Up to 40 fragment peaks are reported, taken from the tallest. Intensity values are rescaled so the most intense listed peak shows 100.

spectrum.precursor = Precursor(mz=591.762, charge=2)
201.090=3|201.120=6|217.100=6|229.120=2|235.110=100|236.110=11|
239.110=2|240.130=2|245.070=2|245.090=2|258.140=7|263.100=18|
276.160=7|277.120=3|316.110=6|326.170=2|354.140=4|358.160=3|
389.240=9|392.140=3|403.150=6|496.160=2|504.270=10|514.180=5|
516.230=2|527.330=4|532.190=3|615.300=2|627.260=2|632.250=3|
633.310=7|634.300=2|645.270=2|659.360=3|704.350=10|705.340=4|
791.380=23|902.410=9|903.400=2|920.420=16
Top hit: DFESAEDLEK
Certainty: firm
Alternatives: n/a
Mods: none | Calculated monoisotopic mass: 1181.5088 Da | Share of listed intensity explained: 75% | Stretches of unproven order: D1-F2, E9-K10
Fragment assignments: 235.110 -> a2; 791.380 -> y7; 263.100 -> b2; 920.420 -> y8; 704.350 -> y6; 504.270 -> y4; 389.240 -> y3; 902.410 -> y8-18; 633.310 -> y5; 258.140 -> y2-18; 276.160 -> y2; 403.150 -> int(SAED); 392.140 -> b3; 277.120 -> int(FE); 358.160 -> int(EDL); 245.090 -> b2-18; 903.400 -> y8-17; 229.120 -> int(DL); 615.300 -> y5-18

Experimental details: Material from Rattus norvegicus was analysed. Proteolysis was carried out with trypsin. Data were collected on Q Exactive HF-X.